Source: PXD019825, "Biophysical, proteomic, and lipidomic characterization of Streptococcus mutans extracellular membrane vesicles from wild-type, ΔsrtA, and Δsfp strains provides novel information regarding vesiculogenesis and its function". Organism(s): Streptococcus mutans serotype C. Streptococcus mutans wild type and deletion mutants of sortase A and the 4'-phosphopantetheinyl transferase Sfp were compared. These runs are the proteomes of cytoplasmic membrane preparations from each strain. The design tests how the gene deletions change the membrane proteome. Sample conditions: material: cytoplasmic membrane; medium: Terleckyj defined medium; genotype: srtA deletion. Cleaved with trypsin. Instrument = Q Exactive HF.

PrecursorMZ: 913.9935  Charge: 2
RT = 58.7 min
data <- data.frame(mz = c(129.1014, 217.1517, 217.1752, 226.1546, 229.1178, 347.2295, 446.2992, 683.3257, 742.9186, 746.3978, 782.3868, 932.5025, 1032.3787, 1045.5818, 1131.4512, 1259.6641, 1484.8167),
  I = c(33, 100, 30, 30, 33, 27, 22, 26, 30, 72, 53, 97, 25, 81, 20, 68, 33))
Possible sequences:
- VENPKDVLSVGQDVTVK (near certain)
PTMs: none
Elemental formula: C79H135N21O28
Monoisotopic mass: 1825.9785 Da
Error: -3.3 ppm
Protein match: 30S ribosomal protein S1 (rpsA, A0AAX1K3H4)
Location: 316-332
Fragment matches: {"129.1014": "y1-H2O+", "226.1546": "internal PK", "229.1178": "b2+", "347.2295": "y3+", "446.2992": "y4+", "683.3257": "b6+", "742.9186": "y14++", "746.3978": "y7+", "932.5025": "y9+", "1045.5818": "y10+", "1259.6641": "y12+", "1484.8167": "y14+"}